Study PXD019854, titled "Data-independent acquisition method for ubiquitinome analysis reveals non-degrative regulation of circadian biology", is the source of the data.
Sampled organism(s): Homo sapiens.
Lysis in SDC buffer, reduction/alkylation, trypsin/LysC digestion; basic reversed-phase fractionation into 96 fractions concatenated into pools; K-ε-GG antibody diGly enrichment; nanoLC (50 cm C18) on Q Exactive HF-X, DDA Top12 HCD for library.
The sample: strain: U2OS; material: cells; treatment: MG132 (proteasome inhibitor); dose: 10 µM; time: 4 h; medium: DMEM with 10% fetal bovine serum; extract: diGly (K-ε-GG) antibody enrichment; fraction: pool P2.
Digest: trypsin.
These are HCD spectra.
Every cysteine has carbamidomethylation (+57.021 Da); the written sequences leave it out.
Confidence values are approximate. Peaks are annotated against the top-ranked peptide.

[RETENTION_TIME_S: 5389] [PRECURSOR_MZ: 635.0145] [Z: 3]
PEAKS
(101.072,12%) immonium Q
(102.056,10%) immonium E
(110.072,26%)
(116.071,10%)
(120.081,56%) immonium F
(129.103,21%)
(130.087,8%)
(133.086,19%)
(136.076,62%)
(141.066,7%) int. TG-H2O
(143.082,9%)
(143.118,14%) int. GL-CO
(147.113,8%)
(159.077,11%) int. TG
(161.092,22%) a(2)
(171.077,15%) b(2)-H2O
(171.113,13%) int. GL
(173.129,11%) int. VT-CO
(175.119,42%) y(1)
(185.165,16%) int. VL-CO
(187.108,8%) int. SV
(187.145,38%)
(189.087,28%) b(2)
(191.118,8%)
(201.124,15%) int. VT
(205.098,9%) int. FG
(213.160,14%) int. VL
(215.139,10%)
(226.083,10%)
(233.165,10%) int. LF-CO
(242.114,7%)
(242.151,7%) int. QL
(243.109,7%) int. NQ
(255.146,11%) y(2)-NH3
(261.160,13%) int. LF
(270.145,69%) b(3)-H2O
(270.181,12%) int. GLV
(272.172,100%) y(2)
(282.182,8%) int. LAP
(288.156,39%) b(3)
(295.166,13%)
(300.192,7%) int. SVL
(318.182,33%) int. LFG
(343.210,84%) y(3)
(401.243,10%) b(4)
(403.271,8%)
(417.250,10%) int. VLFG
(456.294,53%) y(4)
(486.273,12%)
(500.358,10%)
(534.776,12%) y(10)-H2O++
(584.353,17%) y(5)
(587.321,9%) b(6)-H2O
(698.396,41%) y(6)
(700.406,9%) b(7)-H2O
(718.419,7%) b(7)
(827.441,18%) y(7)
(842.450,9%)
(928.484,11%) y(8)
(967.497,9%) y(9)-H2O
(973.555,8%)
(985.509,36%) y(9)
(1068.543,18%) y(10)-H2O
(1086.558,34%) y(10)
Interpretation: TSVLFGLVTGTENQLAPR
Confidence: 99%
Modifications: none | Calculated monoisotopic mass: 1902.0211 Da | Intensity explained: 77% | Protein: Conserved oligomeric Golgi complex subunit 1 (COG1, Q8WTW3) | Location: 872-889 | Species: Homo sapiens | Measured neutral mass: 1902.022 Da | Order taken from the database: T1-S2, F5-L7